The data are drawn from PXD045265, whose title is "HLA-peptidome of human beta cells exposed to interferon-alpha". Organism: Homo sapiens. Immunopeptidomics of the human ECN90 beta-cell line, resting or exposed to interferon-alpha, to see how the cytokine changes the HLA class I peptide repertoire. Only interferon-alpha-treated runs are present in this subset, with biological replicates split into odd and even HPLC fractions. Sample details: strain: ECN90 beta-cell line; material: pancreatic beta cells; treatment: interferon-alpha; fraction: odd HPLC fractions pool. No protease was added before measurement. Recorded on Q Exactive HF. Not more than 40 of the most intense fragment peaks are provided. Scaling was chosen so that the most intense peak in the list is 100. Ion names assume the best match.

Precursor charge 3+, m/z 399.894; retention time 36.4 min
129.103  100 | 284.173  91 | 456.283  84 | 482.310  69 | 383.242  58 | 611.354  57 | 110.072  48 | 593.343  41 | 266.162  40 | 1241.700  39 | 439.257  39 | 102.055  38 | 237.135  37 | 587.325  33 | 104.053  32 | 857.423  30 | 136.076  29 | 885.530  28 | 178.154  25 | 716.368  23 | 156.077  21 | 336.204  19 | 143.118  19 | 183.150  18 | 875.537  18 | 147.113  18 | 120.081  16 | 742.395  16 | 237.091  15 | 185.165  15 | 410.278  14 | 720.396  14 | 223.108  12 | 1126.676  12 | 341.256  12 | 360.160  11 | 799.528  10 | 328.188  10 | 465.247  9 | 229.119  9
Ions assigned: {"147.113": "y1 +K", "284.173": "y2 +H", "383.242": "y3 +V", "482.310": "y4 +V", "611.354": "y5 +E", "742.395": "y6 +M", "857.423": "y7 +D", "341.256": "b3 +KVL", "456.283": "b4 +D", "587.325": "b5 +M", "716.368": "b6 +E", "129.103": "y1-H2O", "266.162": "y2-H2O", "593.343": "y5-H2O", "439.257": "b4-NH3", "229.119": "int. LD", "237.135": "int. VH", "328.188": "int. VLD", "336.204": "int. VVH", "360.160": "int. LDM", "465.247": "int. EVVH", "102.055": "E immonium", "104.053": "M immonium", "110.072": "H immonium"}
Proposed peptide: KVLDMEVVHK (firm, 99%)
Modified residues: none | Chemical formula: C53H92N14O15S | Intensity explained: 75% | Backbone bonds with an ion: 7 of 9 | Source protein: Protein downstream neighbor of Son (DONSON, Q9NYP3) | Measured neutral mass: 1196.660 Da | Order not shown by the fragments: K1-L3